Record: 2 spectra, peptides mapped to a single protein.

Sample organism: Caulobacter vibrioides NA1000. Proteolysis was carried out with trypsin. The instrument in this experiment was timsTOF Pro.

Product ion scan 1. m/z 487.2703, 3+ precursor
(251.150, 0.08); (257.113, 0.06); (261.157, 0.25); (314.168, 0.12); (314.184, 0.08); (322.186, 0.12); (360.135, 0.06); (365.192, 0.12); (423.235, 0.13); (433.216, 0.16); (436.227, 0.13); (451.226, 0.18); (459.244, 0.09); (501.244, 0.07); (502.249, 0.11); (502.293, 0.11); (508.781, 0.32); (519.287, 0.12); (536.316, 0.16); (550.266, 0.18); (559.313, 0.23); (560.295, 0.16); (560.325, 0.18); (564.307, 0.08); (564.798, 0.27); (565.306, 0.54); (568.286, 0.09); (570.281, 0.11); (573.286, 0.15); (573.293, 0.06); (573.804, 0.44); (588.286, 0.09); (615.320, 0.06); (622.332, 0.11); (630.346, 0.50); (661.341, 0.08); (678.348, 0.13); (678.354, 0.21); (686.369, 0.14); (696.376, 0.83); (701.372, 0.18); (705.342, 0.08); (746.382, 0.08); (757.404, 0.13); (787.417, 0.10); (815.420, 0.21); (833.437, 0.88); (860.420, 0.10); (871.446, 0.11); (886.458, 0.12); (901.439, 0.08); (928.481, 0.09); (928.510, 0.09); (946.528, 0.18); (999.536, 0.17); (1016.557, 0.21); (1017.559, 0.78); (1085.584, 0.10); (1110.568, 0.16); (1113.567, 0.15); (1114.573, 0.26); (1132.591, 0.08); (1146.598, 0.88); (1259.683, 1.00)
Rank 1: SLIEALHHGGLANK (0.99)
Identified fragments:
- y2, 261.157
- y5, 502.293
- y6, 559.313
- y7, 696.376
- y8, 833.437
- y9, 946.528
- y10, 1017.559
- y11, 1146.598
- y11^2, 573.804
- y12, 1259.683
- y12^2, 630.346
- y3-H2O, 314.184
- y11-H2O^2, 564.798
- int. LH, 251.150
- int. ALH, 322.186
- int. HGGL, 365.192
- int. EALH, 451.226
- int. ALHH, 459.244

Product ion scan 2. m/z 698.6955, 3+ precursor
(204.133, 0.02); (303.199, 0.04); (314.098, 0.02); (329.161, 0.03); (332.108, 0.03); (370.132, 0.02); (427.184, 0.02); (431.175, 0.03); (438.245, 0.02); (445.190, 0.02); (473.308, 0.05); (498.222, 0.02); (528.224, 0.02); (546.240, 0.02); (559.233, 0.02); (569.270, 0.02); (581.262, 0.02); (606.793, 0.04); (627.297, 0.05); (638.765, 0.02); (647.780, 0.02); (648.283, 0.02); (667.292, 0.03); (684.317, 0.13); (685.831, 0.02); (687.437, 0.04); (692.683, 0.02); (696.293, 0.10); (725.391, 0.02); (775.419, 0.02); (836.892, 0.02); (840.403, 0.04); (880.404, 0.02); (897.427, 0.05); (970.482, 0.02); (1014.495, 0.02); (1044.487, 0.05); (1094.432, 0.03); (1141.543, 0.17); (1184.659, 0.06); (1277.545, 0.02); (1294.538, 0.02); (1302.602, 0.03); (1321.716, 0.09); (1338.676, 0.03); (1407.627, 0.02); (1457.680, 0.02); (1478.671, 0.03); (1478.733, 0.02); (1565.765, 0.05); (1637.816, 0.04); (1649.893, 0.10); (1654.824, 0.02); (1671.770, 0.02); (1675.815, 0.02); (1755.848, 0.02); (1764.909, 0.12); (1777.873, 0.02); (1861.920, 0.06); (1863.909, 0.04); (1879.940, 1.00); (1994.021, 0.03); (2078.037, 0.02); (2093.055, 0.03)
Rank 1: TIDDTVQHPDGEVTIAVVGK (0.99)
Identified fragments:
- y2, 204.133
- y3, 303.199
- y5, 473.308
- y7, 687.437
- y12, 1184.659
- y13, 1321.716
- y14^2, 725.391
- y16, 1649.893
- y17, 1764.909
- y18, 1879.940
- b4, 445.190
- b5, 546.240
- b13, 1407.627
- y18-H2O, 1861.920
- b4-H2O, 427.184
- b5-H2O, 528.224
- b6-H2O, 627.297
- b11-H2O^2, 581.262
- parent-H2O^3, 692.683
- int. DDT-H2O, 314.098
- int. DDT, 332.108
- int. DDTV, 431.175
- int. PDGEV, 498.222

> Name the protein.
CTP synthase (pyrG, B8GW64).

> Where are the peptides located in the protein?
TIDDTVQHPDGEVTIAVVGK (284-303), SLIEALHHGGLANK (313-326).

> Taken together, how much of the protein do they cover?
6%, that is 34 of 550 residues.